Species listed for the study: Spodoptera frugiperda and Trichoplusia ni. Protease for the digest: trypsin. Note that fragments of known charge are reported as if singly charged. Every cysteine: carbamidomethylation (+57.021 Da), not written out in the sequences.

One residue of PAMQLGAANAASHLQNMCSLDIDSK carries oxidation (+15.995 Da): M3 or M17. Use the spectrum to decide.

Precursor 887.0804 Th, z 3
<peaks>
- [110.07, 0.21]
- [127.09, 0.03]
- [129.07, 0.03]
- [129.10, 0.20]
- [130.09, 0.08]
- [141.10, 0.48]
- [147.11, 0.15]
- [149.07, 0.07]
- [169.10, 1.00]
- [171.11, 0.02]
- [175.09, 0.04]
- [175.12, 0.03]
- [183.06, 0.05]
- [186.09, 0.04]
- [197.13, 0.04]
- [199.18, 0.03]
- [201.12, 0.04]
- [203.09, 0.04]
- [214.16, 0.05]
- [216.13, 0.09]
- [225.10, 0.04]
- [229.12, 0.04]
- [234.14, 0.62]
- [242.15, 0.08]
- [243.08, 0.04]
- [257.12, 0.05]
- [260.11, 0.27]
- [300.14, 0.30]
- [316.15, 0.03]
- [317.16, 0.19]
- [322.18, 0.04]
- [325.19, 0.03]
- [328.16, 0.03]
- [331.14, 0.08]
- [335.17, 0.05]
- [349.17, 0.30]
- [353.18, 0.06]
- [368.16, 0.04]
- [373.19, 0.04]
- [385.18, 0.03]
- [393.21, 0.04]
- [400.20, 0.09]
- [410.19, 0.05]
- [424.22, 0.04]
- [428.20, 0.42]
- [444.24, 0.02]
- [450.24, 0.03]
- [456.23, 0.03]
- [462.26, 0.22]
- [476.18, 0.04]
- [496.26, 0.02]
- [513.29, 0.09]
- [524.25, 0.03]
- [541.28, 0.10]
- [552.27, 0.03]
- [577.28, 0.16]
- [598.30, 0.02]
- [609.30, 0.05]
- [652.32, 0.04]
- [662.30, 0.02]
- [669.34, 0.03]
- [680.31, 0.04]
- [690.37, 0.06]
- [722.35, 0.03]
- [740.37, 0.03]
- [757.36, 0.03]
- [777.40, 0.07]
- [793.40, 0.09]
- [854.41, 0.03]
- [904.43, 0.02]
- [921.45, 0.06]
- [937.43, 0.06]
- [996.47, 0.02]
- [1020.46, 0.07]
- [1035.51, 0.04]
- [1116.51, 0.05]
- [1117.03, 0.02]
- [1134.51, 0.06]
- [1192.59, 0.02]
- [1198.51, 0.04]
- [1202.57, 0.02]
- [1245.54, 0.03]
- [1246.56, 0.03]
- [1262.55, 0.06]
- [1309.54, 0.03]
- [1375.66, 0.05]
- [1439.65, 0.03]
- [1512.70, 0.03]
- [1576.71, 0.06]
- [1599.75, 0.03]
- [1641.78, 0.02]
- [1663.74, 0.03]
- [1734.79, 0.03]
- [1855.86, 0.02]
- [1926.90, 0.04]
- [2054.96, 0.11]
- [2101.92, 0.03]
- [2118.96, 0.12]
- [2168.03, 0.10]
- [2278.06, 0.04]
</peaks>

M17 is the site: PAMQLGAANAASHLQNM(+15.99)CSLDIDSK. What is seen for b3 at 300.14, b4 at 428.20 and y20 at 2118.96 fits M17 and does not fit M3.

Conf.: 99%
Annotated peaks:
* 110.07 = H immonium
* 129.07 = internal-GA
* 129.10 = y1-18
* 130.09 = y1-17
* 141.10 = a2
* 147.11 = y1
* 169.10 = b2
* 171.11 = internal-LG
* 175.09 = y3^2+
* 186.09 = internal-AN
* 201.12 = internal-SL
* 203.09 = internal-AM
* 214.16 = internal-QL-28
* 216.13 = y2-18
* 225.10 = internal-SH
* 229.12 = internal-LD
* 234.14 = y2
* 242.15 = internal-QL
* 257.12 = internal-AAN
* 260.11 = internal-MQ
* 300.14 = b3
* 316.15 = internal-SLD
* 328.16 = internal-AANA
* 349.17 = y3
* 373.19 = internal-MQL
* 400.20 = a4
* 410.19 = b4-18
* 428.20 = b4
* 444.24 = y4-18
* 462.26 = y4
* 476.18 = internal-CSLD
* 513.29 = a5
* 524.25 = b5-17
* 541.28 = b5
* 577.28 = y5
* 598.30 = b6
* 669.34 = b7
* 690.37 = y6
* 740.37 = b8
* 777.40 = y7
* 854.41 = b9
* 937.43 = y8
* 1020.46 = y9-64
* 1134.51 = y10-64
* 1198.51 = y10
* 1202.57 = b13-18
* 1309.54 = y11-17
* 1375.66 = y12-64
* 1439.65 = y12
* 1512.70 = y13-64
* 1576.71 = y13
* 1599.75 = y14-64
* 1663.74 = y14
* 1734.79 = y15
* 1855.86 = y17-64
* 1926.90 = y18-64
* 2054.96 = y20-64
* 2101.92 = y20-17
* 2118.96 = y20